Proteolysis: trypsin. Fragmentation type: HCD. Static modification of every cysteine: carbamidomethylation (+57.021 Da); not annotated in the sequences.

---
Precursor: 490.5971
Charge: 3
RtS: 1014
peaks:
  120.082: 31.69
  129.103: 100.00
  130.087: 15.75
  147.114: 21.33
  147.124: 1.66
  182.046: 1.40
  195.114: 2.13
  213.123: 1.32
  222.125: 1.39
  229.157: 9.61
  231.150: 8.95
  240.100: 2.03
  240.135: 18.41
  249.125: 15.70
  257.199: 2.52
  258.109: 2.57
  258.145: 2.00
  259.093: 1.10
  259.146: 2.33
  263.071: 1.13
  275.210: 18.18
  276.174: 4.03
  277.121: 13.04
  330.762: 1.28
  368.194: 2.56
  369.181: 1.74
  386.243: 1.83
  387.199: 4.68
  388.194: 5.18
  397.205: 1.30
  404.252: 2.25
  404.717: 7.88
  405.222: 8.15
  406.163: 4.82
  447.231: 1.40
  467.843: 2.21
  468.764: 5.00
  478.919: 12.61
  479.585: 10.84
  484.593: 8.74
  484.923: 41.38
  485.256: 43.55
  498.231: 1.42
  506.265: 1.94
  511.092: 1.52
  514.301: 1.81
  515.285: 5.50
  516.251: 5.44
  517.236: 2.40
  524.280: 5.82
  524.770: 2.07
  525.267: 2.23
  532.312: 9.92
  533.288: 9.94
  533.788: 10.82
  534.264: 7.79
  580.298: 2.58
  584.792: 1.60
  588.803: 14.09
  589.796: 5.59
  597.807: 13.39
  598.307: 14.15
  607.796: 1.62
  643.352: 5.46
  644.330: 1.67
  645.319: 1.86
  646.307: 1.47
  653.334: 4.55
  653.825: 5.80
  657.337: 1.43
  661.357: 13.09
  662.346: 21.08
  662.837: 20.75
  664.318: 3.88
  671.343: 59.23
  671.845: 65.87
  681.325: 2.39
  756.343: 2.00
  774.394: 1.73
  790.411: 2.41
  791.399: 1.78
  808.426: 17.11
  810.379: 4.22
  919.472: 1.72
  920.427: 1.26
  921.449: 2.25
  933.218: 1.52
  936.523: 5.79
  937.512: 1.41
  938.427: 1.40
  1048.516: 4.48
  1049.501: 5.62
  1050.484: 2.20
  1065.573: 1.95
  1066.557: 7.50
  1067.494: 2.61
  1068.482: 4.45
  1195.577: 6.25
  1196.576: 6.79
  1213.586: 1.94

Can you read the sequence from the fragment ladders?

With a charge of 3+, the precursor at m/z 490.5971 amounts to 1468.769 Da as a neutral molecule.

y ions in order from the C-terminus, measured from water plus a proton (19.018):
y1 147.114: +128.096 = K
y2 275.210: +128.096 = K
y3 404.252: +129.042 = E
y4 532.312: +128.060 = Q
y5 661.357: +129.045 = E
y6 808.426: +147.069 = F
y7 936.523: +128.097 = K
y8 1065.573: +129.050 = E
Step from the last y ion to MH+: 404.20 = a gap, not read here

b series, read from the N-terminus, starting from a proton (1.007):
b2 276.174: +275.167 = a gap that may be F + K (this step gives no order)
b3 405.222: +129.048 = E
b4 534.264: +129.042 = E
b ion 1195.577: +661.313 = a gap, not read here
Subtract the last b ion from the whole peptide (MH+, less water): 256.19 = tentatively K + K

Sequence with mass gaps: <gap 275.167>EEKFEQEKK.

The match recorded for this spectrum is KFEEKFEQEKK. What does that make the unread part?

275.167: KF, 275.163 by calculation
Total: 1468.756 Da calculated, 1468.769 Da from the precursor.

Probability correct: 0.99
Assigned peaks: {"y1-H2O": 129.103, "y10^2+ isotope": 671.845, "y10^2+": 671.343, "precursor-NH3^3+ isotope": 485.256, "precursor-NH3^3+": 484.923, "imm. F": 120.082, "y1": 147.114, "y10-NH3^2+": 662.837, "y2": 275.210, "y6": 808.426, "y1-NH3": 130.087, "internal FE-CO": 249.125, "y9^2+ isotope": 598.307, "y9-H2O^2+": 588.803, "y9^2+": 597.807, "y5": 661.357, "internal FE": 277.121, "y8^2+ isotope": 533.788, "y8^2+": 533.288, "y4": 532.312, "precursor-H2O^3+": 484.593, "b3": 405.222, "y6^2+": 404.717, "b4": 534.264, "b9 isotope": 1196.576, "b9": 1195.577, "y8-H2O^2+": 524.280, "b10-NH3^2+": 653.825, "y7": 936.523, "b8-NH3": 1049.501, "y4-NH3": 515.285, "y5-H2O": 643.352, "b4-H2O": 516.251, "b3-NH3": 388.194, "y7^2+": 468.764, "internal FEE": 406.163, "b10-H2O^2+": 653.334, "b8-H2O": 1048.516, "b2": 276.174, "internal EQ": 258.109, "y2-H2O": 257.199, "y6-H2O": 790.411, "b4-NH3": 517.236, "b2-NH3": 259.146, "y3": 404.252, "b7-NH3": 921.449, "y8-NH3^2+ isotope": 525.267, "y8-NH3^2+": 524.770, "internal EQ-H2O": 240.100, "y4-NH3^2+": 258.145, "y8": 1065.573, "a4": 506.265, "y3-H2O": 386.243, "y4-H2O": 514.301, "y5-NH3": 644.330, "internal EE": 259.093}